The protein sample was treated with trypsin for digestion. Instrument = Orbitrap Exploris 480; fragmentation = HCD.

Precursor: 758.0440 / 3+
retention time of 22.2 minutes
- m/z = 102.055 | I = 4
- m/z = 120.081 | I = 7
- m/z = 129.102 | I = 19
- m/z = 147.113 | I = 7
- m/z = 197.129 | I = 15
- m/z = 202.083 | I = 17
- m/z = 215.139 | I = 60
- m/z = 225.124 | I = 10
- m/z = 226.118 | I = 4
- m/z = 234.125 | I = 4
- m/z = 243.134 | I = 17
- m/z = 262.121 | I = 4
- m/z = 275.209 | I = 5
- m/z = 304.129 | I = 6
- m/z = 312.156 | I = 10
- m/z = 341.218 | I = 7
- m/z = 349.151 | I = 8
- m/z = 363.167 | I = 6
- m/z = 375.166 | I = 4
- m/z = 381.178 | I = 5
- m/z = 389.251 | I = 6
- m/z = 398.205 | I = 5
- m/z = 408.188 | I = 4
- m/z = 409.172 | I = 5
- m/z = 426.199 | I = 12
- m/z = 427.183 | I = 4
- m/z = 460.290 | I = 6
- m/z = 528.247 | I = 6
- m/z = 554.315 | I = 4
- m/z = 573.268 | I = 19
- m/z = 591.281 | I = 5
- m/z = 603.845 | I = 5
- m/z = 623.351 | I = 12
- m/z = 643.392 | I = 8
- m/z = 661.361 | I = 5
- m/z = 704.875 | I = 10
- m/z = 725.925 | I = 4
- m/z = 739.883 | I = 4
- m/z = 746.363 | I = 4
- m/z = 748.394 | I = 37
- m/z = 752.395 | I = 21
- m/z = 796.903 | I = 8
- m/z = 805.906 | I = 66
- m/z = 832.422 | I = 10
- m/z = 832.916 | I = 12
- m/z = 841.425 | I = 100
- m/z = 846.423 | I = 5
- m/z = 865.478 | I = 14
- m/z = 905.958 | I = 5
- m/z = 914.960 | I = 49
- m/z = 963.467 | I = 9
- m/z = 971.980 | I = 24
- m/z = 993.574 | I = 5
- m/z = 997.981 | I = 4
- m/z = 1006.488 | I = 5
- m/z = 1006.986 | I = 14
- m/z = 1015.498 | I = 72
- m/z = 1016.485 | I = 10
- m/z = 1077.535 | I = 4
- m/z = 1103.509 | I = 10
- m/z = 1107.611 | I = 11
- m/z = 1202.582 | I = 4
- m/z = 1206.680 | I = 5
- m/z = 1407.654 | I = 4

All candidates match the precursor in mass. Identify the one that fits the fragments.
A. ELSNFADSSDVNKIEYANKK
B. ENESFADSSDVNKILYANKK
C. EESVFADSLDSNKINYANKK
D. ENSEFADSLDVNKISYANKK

A; ELSNFADSSDVNKIEYANKK. Matched fragment ions of the b and y series: 23 for A, 5 for B, 5 for C and 5 for D.

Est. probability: 99%
Fragment assignments: {"147.113": "y(1)", "275.209": "y(2)", "389.251": "y(3)", "460.290": "y(4)", "623.351": "y(5)", "752.395": "y(6)", "865.478": "y(7)", "993.574": "y(8)", "1107.611": "y(9)", "554.315": "y(9)(2+)", "1206.680": "y(10)", "603.845": "y(10)(2+)", "661.361": "y(11)(2+)", "704.875": "y(12)(2+)", "748.394": "y(13)(2+)", "805.906": "y(14)(2+)", "841.425": "y(15)(2+)", "914.960": "y(16)(2+)", "971.980": "y(17)(2+)", "1015.498": "y(18)(2+)", "243.134": "b(2)", "591.281": "b(5)", "1407.654": "b(13)", "129.102": "y(1)-H2O", "739.883": "y(13)-NH3(2+)", "796.903": "y(14)-H2O(2+)", "832.422": "y(15)-H2O(2+)", "832.916": "y(15)-NH3(2+)", "905.958": "y(16)-H2O(2+)", "963.467": "y(17)-NH3(2+)", "1006.488": "y(18)-H2O(2+)", "1006.986": "y(18)-NH3(2+)", "225.124": "b(2)-H2O", "312.156": "b(3)-H2O", "426.199": "b(4)-H2O", "427.183": "b(4)-NH3", "573.268": "b(5)-H2O", "102.055": "a(1)", "215.139": "a(2)", "202.083": "internal SN", "234.125": "internal NF-CO", "262.121": "internal NF", "349.151": "internal SNF", "120.081": "F immonium"}